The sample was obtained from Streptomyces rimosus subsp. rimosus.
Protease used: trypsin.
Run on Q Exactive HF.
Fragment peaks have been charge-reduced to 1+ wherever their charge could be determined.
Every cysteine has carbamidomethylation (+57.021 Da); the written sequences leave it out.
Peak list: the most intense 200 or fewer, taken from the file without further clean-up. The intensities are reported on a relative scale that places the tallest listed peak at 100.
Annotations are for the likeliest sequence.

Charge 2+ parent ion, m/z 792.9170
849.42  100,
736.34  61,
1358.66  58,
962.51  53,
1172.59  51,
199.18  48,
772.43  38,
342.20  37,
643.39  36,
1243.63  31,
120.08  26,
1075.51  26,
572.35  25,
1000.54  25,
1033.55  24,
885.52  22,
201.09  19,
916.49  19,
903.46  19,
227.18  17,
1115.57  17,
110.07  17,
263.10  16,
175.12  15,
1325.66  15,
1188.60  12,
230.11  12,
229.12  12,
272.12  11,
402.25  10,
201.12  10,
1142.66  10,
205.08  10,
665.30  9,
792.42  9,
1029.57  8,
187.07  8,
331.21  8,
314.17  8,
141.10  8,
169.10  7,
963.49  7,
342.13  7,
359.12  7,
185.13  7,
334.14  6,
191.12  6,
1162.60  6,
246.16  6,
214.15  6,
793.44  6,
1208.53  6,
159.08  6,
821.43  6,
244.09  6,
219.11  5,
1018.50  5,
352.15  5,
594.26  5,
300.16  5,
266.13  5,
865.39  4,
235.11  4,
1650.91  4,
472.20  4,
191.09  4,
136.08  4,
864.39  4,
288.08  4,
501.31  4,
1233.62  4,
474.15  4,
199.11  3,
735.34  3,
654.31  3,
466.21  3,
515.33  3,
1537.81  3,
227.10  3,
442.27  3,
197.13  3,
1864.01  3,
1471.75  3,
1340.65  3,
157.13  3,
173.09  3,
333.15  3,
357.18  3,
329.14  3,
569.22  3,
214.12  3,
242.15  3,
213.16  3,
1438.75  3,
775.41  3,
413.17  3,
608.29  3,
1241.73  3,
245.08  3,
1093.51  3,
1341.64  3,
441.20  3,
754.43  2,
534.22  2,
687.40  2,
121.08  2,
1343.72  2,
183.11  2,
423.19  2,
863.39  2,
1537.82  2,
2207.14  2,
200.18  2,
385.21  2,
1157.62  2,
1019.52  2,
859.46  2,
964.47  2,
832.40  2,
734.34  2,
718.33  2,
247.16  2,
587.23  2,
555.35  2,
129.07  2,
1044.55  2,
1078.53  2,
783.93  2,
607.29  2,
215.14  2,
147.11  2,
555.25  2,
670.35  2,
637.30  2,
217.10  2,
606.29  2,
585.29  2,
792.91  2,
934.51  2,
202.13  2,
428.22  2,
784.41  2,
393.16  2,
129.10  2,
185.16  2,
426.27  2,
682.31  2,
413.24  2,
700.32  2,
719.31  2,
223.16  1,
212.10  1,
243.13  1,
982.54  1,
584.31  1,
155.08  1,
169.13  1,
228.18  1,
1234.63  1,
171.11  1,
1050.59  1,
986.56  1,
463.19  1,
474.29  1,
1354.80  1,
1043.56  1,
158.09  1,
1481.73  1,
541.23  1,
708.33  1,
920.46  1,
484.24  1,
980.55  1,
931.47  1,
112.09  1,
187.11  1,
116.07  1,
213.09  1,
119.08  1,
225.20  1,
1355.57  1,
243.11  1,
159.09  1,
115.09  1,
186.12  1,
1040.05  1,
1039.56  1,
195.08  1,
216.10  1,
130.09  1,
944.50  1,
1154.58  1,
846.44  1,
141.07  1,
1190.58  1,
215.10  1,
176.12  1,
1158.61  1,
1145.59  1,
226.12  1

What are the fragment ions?
imm. R-NH3 112.09
y1-NH3 158.09
y1 175.12
y1 13C 176.12
a2 199.18
a2 13C 200.18
b2 227.18
b2 13C 228.18
internal-AGL 242.15
internal-DAG 244.09
internal-GDD 288.08
internal-LDA 300.16
internal-LEA 314.17
y3 331.21
b3 342.20
internal-LDAG 357.18
internal-DAGD 359.12
y4 402.25
b4 413.24
y5 515.33
y6 572.35
b6 585.29
y7 643.39
b7-H2O 682.31
b7 700.32
y8-H2O 754.43
y8 772.43
parent-NH3²⁺ 784.41
parent²⁺ 792.91
y9 885.52
y10-H2O 982.54
y10 1000.54
y11 1115.57
y12-H2O 1154.58
y12 1172.59
y13 1243.63
y14-H2O 1340.65
y14-NH3 1341.64
y14 1358.66
y15 1471.75

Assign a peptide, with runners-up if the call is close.
LLDAGDDLEAGLAGVR [high, 99%]

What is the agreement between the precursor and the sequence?
Calculated m/z: 792.9150; error: +2.5 ppm.

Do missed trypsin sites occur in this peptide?
Zero missed sites.